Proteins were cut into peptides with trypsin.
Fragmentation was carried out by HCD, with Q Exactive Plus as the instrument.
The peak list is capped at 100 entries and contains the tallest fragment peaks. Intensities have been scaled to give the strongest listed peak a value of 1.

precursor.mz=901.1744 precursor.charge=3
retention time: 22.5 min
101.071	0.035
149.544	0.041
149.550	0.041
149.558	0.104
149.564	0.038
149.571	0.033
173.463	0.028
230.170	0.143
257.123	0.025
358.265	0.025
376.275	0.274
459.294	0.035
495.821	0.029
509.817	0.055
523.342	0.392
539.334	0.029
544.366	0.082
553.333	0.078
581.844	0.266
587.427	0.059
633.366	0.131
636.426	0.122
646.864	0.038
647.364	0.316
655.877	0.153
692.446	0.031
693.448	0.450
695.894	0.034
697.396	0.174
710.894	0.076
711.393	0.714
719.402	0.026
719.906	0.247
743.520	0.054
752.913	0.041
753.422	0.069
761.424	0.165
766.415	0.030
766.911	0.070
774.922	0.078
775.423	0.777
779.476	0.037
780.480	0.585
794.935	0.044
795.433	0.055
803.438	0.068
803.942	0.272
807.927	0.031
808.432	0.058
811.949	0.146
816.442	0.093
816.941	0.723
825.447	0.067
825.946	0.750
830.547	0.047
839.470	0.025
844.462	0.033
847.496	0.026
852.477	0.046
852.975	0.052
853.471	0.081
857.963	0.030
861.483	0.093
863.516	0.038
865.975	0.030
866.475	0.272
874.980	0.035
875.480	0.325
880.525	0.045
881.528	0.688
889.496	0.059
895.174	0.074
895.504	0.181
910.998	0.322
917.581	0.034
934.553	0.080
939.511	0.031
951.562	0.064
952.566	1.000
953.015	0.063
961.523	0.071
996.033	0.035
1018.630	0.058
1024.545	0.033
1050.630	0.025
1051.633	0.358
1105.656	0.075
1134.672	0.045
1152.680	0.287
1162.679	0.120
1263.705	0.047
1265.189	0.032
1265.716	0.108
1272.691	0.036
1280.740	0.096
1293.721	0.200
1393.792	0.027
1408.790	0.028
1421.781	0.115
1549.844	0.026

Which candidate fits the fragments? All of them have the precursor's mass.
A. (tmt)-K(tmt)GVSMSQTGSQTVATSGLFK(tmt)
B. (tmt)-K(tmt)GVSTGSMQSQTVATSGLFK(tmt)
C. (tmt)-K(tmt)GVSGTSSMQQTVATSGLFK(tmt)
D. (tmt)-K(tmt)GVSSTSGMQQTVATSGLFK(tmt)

D = (tmt)-K(tmt)GVSSTSGMQQTVATSGLFK(tmt).

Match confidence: 99%
Peak annotations:
Imm-Q: 101.07
cleaved tag: 230.17
internal QQ: 257.12
y1-H2O: 358.27
y1: 376.28
b5++: 459.29
b6++: 509.82
y2: 523.34
b7++: 553.33
b8++: 581.84
b1: 587.43
y3: 636.43
b9++: 647.36
y4: 693.45
y11-H2O++: 695.89
b10++: 711.39
b3: 743.52
y12-H2O++: 761.42
b11-H2O++: 766.42
b11-NH3++: 766.91
b11++: 775.42
y5: 780.48
b12-H2O++: 816.94
b12++: 825.95
b4: 830.55
y6-H2O: 863.52
b13-H2O++: 866.48
b13++: 875.48
y6: 881.53
precursor-H2O+++: 895.17
precursor-NH3+++: 895.50
b14++: 911.00
b5: 917.58
y7-H2O: 934.55
y7: 952.57
b15-NH3++: 953.02
b15++: 961.52
b16-H2O++: 996.03
b6: 1018.63
b17-H2O++: 1024.55
y8: 1051.63
b7: 1105.66
y9-H2O: 1134.67
y9: 1152.68
b8: 1162.68
y10-NH3: 1263.71
y10: 1280.74
b9: 1293.72
a10: 1393.79
y11: 1408.79
b10: 1421.78
b11: 1549.84